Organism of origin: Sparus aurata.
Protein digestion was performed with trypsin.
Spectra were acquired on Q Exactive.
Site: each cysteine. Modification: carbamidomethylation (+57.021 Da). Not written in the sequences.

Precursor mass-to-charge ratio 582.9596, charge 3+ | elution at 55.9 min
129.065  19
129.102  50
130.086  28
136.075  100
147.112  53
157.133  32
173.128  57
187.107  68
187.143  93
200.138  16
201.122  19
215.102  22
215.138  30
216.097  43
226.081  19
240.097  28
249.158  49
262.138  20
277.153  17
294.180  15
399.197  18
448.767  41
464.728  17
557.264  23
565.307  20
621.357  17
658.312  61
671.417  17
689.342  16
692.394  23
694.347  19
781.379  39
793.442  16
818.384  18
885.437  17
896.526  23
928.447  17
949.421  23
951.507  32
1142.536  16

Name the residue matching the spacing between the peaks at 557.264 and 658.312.
The gap amounts to 101.048; the matching residue is threonine (T) at residue mass 101.048.

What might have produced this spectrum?
IYTNIEQNITSAHDK (0.99)

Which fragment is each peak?
imm Y at 136.08; y6+ at 658.31; y1+ at 147.11; y1-H2O+ at 129.10; a2+ at 249.16; y1-NH3+ at 130.09; y5+ at 557.26; y2+ at 262.14; y3+ at 399.20; b2+ at 277.15; y8+ at 885.44; y10+ at 1142.54

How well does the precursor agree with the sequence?
Since the calculated m/z is 582.9601, the error works out to -0.8 ppm.

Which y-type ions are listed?
y1, y2, y3, y5, y6, y8 and y10.

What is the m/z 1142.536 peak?
The peak at m/z 1142.536 is y10+: the last 10 residues (EQNITSAHDK), charge 1+.